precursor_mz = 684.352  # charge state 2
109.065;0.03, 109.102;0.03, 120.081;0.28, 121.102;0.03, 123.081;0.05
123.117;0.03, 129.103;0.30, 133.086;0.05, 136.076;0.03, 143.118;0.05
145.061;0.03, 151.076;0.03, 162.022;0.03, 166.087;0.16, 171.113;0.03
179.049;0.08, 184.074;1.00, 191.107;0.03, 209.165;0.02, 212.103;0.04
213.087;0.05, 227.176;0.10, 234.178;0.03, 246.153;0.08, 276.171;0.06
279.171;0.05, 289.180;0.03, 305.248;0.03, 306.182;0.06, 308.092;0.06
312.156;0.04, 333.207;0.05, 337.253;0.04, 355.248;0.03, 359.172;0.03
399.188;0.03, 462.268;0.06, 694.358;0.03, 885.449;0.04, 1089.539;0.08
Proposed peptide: FKPDVSPNFGLF
Reliability: fairly high
Mods: none
Backbone bonds with an ion: 5 of 11
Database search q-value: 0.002
Source protein: Lysosome membrane protein 2 (Scarb2, O35114)
Position in protein: 191-202
Taxon: Mus musculus
Order not shown by the fragments: F1-K2, P3-S6, P7-N8, F9-G10
Annotated peaks: imm(F) at 120.08; y1 at 166.09; b2 at 276.17; y2 at 279.17; internal PDV at 312.16; internal PNF at 359.17; internal PDVS at 399.19; y6 at 694.36; b8 at 885.45; b10 at 1089.54

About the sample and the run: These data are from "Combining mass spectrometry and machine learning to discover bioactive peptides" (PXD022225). Origin (species): Mus musculus. Protease: none. Tandem mass spectra were obtained by HCD.